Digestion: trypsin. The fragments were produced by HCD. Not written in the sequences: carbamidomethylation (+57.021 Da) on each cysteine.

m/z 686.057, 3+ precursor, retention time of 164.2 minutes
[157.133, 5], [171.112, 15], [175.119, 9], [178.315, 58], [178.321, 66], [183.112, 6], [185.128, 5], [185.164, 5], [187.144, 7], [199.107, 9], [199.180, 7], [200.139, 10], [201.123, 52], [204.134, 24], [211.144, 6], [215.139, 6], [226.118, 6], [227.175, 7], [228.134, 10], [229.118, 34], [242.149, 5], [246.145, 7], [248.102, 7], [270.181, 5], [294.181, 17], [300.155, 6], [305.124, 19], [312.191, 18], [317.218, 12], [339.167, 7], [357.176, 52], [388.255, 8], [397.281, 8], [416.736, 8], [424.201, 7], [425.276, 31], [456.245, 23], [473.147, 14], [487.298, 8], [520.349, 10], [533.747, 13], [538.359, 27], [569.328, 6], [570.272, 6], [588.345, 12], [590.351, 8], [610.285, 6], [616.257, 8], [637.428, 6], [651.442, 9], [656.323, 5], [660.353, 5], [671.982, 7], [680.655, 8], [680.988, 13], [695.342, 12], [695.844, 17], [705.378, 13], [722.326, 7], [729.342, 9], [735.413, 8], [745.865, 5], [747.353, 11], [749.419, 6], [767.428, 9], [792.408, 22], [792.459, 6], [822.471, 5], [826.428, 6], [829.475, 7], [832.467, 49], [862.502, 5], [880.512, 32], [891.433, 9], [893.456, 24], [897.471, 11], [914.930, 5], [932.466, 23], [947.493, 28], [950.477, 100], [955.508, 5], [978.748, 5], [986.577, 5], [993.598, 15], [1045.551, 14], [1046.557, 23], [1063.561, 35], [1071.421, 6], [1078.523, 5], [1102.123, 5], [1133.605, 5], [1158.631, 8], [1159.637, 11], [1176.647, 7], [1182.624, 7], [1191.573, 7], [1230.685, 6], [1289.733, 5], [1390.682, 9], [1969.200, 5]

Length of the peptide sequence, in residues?
Its length is 20 residues.

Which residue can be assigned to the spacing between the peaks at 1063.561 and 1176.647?
The residue mass of leucine or isoleucine (L/I) is 113.084, which matches the gap of 113.086.

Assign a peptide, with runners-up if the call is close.
DLQVPTLLLIGTSDTTAIGK
Reliability: near certain

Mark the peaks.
{"y2": 204.134, "y3": 317.218, "y4": 388.255, "y6": 590.351, "y7": 705.378, "y8": 792.408, "y9": 893.456, "y10": 950.477, "y11": 1063.561, "y12": 1176.647, "y13": 1289.733, "b2": 229.118, "b3": 357.176, "b4": 456.245, "b7": 767.428, "b8": 880.512, "b9": 993.598, "y10-18": 932.466, "y11-18": 1045.551, "y12-18": 1158.631, "b3-18": 339.167, "b7-18": 749.419, "b8-18": 862.502, "a2": 201.123, "int. AI-28": 157.133, "int. IG": 171.112, "int. AI": 185.128, "int. TL-28": 187.144, "int. PT": 199.107, "int. LL-28": 199.180, "int. QV-28": 200.139, "int. TL": 215.139, "int. LL": 227.175, "int. QV": 228.134, "int. LQ": 242.149, "int. PTL-18": 294.181, "int. PTL": 312.191, "int. LLIG": 397.281, "int. PTLL": 425.276, "int. PTLLL": 538.359, "int. PTLLLI": 651.442, "y12-18 isotope": 1159.637}

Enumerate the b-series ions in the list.
b2, b3, b4, b7, b8 and b9.

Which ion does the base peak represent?
The signal at m/z 950.477 corresponds to y10, namely the last 10 residues (GTSDTTAIGK), charge 1+.

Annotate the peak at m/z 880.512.
What appears at m/z 880.512 is b8, namely the first 8 residues (DLQVPTLL), charge 1+.

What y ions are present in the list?
y2, y3, y4, y6, y7, y8, y9, y10, y11, y12 and y13.